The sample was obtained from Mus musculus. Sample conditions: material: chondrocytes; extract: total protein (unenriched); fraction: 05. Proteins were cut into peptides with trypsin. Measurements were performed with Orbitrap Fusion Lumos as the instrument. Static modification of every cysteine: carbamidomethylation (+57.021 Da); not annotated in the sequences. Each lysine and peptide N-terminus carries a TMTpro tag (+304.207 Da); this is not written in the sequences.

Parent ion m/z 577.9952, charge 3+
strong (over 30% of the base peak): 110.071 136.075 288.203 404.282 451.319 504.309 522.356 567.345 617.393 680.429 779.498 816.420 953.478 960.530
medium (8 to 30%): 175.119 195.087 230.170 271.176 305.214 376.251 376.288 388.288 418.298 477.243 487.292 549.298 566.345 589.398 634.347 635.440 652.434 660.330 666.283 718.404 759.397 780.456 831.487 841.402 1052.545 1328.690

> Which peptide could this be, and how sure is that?
1) VYIVHGVQEDLR: near certain, 99%

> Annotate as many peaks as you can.
immonium H 110.071
immonium Y 136.075
y(1) 175.119
int. HG 195.087
y(2)-NH3 271.176
y(2) 288.203
whole tag 305.214
a(1) 376.288
b(1) 404.282
y(8)²⁺ 477.243
b(6)²⁺ 487.292
b(2) 567.345
a(3) 652.434
y(5) 660.330
b(3) 680.429
y(6) 759.397
b(4) 779.498
y(7) 816.420
y(8) 953.478
y(9) 1052.545
y(11) 1328.690
Likely interfering peptide: INEGLEHLAK, 3+, precursor 578.01. Ions: y(1) 451.319, y(2) 522.356, y(3) 635.440, b(4) 718.404, b(5) 831.487, b(6) 960.530